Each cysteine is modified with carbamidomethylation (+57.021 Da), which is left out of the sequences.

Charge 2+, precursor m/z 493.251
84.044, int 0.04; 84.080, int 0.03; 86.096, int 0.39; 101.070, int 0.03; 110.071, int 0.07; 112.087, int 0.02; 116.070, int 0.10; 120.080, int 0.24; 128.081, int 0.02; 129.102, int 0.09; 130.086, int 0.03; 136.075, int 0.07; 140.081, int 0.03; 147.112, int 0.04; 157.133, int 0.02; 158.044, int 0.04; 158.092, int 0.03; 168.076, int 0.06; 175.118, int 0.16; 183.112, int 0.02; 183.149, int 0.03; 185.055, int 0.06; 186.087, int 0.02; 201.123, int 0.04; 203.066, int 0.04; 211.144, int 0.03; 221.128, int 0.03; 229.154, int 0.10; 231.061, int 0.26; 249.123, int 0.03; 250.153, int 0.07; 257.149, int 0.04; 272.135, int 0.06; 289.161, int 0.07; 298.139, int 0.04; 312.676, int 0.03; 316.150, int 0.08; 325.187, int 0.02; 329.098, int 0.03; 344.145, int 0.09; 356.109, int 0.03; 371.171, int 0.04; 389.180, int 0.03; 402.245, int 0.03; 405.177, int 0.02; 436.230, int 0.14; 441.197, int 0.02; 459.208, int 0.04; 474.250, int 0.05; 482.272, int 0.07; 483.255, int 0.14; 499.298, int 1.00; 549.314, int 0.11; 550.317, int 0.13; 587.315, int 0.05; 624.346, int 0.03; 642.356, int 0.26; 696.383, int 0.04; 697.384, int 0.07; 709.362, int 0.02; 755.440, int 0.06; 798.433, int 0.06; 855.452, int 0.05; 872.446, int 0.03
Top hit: DDLE[+14.0157]PINR
Assignment confidence: highly likely, 90%
Could also be: nothing close
Calculated mass: 984.4876 Da
Intensity explained: 57%
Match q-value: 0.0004
Peak assignments: {"Imm-L/I": 86.096, "Imm-R-NH3": 112.087, "y(1)-NH3": 158.092, "y(1)": 175.118, "internal-PI-CO": 183.149, "a(2)": 203.066, "internal-PI": 211.144, "internal-LE[+14.0157]-CO": 229.154, "b(2)": 231.061, "y(4)^2+": 250.153, "internal-LE[+14.0157]": 257.149, "y(2)-NH3": 272.135, "y(2)": 289.161, "y(5)-H2O^2+": 312.676, "a(3)": 316.150, "internal-PIN": 325.187, "b(3)": 344.145, "y(3)": 402.245, "y(4)-NH3": 482.272, "y(4)": 499.298, "y(5)-H2O": 624.346, "y(5)": 642.356, "y(6)": 755.440}

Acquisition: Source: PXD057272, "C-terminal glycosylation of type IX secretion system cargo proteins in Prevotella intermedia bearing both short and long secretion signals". Sample from Prevotella intermedia ATCC 25611 = DSM 20706. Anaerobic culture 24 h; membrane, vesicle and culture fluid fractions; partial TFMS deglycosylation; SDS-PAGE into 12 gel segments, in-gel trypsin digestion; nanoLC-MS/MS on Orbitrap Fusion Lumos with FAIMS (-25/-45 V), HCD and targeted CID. The digesting enzyme was trypsin. The mass spectrometer used for acquisition was Orbitrap Fusion Lumos.